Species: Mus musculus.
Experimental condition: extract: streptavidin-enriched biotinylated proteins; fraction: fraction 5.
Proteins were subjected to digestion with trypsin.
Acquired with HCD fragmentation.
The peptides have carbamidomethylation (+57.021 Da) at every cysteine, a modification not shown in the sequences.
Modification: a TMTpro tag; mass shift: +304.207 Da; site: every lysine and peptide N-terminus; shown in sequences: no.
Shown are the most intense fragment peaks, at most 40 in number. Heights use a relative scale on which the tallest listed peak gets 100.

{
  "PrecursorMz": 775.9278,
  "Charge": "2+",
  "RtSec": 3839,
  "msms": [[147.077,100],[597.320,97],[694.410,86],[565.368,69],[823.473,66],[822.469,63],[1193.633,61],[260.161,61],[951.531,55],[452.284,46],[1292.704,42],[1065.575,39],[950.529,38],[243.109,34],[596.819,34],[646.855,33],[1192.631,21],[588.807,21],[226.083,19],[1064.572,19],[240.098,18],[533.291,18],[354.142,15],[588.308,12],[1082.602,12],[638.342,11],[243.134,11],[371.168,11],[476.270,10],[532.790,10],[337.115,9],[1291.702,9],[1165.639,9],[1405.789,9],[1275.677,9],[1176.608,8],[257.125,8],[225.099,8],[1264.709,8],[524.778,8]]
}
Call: FLEQQNQVLQ, 0.99
Modified residues: only the fixed ones; Calculated mass: 1549.8425 Da; Error: -0.9 ppm; Bond coverage: 9 of 9; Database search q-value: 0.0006; Specificity: one end was not made by the enzyme; Order not shown by the fragments: none
Labelled peaks:
| m/z | ion |
|---|---|
| 147.077 | y1 |
| 260.161 | y2 |
| 452.284 | b1 |
| 565.368 | b2 |
| 694.410 | b3 |
| 822.469 | b4 |
| 950.529 | b5 |
| 1064.572 | b6 |
| 1192.631 | b7 |
| 1291.702 | b8 |
| 243.134 | y2-NH3 |
| 243.109 | internal QN |
| 257.125 | internal QQ |
| 371.168 | internal QQN |
| 823.473 | b4 13C |